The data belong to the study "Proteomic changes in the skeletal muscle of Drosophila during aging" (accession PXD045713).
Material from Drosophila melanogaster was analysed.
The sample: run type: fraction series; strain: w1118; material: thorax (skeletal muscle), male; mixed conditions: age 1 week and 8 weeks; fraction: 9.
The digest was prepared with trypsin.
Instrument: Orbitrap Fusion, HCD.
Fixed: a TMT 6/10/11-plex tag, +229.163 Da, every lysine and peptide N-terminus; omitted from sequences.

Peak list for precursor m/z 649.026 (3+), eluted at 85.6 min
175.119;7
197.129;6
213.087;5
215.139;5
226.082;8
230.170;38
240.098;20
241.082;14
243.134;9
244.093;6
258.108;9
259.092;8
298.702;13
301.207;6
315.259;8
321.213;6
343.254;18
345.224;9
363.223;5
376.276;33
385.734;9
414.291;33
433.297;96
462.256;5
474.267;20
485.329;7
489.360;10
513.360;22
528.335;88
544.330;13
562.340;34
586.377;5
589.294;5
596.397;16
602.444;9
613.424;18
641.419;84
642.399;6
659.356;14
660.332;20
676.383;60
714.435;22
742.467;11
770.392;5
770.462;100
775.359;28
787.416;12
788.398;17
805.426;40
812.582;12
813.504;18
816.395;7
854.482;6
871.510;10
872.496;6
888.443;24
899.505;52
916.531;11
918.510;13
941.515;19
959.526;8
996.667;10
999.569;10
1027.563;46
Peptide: IANLEEQLENEGK (99%)
Modified residues: only the fixed ones; Molecular formula: C78[13C]8H143N19[15N]2O29; Calculated mass: 1944.0570 Da; Explained intensity: 72%; Bonds covered: 12 of 12; Source protein: Myosin heavy chain, non-muscle (zip, Q99323); Observed mass: 1944.056 Da; Order not shown by the fragments: none
Fragment ions: [(376.28, "y1"), (433.30, "y2"), (562.34, "y3"), (676.38, "y4"), (805.43, "y5"), (918.51, "y6"), (343.25, "b1"), (414.29, "b2"), (528.34, "b3"), (641.42, "b4"), (770.46, "b5"), (899.51, "b6"), (1027.56, "b7"), (544.33, "y3-H2O"), (659.36, "y4-NH3"), (787.42, "y5-H2O"), (788.40, "y5-NH3"), (315.26, "a1"), (613.42, "a4"), (742.47, "a5"), (871.51, "a6"), (999.57, "a7"), (215.14, "internal LE-CO"), (226.08, "internal EN-H2O"), (240.10, "internal EQ-H2O"), (241.08, "internal EE-H2O"), (243.13, "internal LE"), (244.09, "internal EN"), (258.11, "internal EQ"), (259.09, "internal EE"), (230.17, "intact tag")]